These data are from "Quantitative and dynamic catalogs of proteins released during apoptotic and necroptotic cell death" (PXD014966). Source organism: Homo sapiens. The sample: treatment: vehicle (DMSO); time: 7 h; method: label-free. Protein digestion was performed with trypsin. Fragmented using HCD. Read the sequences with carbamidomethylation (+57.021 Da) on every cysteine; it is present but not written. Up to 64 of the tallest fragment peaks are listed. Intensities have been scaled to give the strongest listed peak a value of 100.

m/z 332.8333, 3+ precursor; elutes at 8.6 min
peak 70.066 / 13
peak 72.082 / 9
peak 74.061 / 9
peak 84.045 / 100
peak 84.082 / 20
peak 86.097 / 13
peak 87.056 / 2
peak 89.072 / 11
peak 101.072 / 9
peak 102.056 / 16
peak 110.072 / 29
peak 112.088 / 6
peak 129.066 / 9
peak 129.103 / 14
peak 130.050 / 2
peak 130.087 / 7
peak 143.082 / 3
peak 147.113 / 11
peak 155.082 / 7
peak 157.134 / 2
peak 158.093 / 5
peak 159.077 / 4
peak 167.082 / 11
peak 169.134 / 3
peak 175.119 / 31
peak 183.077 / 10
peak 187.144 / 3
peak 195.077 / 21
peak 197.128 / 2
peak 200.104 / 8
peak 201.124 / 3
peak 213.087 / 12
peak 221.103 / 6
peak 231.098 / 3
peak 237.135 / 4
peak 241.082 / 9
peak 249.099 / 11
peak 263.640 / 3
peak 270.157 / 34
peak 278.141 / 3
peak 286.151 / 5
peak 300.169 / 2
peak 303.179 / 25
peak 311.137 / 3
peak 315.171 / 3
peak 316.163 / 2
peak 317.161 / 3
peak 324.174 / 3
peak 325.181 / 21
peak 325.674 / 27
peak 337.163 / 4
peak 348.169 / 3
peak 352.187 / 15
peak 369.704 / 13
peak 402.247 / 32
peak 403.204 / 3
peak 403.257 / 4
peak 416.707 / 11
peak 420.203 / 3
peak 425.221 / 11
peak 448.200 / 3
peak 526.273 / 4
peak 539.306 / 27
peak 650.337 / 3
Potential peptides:
  EEAQHVQR [almost certain]
Mass error: -0.4 ppm; Share of listed intensity explained: 57%; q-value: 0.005; Protein: Complement component C1q receptor (CD93, Q9NPY3); Organism: Homo sapiens; Residues whose order the peaks leave open: A3-Q4
Assigned peaks:
E-H2O immonium	84.045
y4²⁺	270.157
y3	402.247
y1	175.119
H immonium	110.072
y4	539.306
y5-NH3²⁺	325.674
y2	303.179
a1	102.056
y6²⁺	369.704
y7-H2O²⁺	425.221
b2-H2O	241.082
Q immonium	101.072
V immonium	72.082
R-NH3 immonium	112.088
y1-NH3	158.093
y2-NH3	286.151
int. AQH	337.163
a2	231.098
y5-NH3	650.337